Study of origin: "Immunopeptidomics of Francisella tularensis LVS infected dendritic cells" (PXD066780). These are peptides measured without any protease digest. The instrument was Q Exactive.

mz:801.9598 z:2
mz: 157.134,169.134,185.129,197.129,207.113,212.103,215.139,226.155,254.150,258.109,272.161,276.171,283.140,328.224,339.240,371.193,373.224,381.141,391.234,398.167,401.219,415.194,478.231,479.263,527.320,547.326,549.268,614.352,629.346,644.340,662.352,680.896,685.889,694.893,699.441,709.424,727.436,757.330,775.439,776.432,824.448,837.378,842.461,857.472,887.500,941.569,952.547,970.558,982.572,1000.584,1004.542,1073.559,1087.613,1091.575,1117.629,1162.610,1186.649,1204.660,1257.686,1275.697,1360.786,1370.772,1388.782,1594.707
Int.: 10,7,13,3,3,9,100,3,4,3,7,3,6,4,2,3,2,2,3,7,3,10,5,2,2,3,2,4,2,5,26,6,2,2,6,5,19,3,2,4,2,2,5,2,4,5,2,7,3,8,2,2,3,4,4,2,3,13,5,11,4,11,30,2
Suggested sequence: IASFKDPKISTSLPV 99%
PTMs: none
Theoretical neutral mass: 1601.9029 Da
Matched intensity: 65%
Backbone bonds with an ion: 9 of 14
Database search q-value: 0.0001
Precursor neutral mass: 1601.905 Da
Order not shown by the fragments: I1-A2, F4-K5, P7-K8, T11-S12, P14-V15
Assigned peaks: 215.139 (y2); 328.224 (y3); 941.569 (y9); 185.129 (b2); 272.161 (b3); 547.326 (b5); 662.352 (b6); 887.500 (b8); 1000.584 (b9); 1087.613 (b10); 1275.697 (b12); 1388.782 (b13); 694.893 (b13 2+); 197.129 (y2-H2O); 254.150 (b3-H2O); 401.219 (b4-H2O); 644.340 (b6-H2O); 982.572 (b9-H2O); 1257.686 (b12-H2O); 629.346 (b12-H2O 2+); 1370.772 (b13-H2O); 685.889 (b13-H2O 2+); 157.134 (a2); 1360.786 (a13); 226.155 (int(PK)); 276.171 (int(FK)); 339.240 (int(PKI)); 478.231 (int(SFKD)); 527.320 (int(PKIST)); 614.352 (int(PKISTS))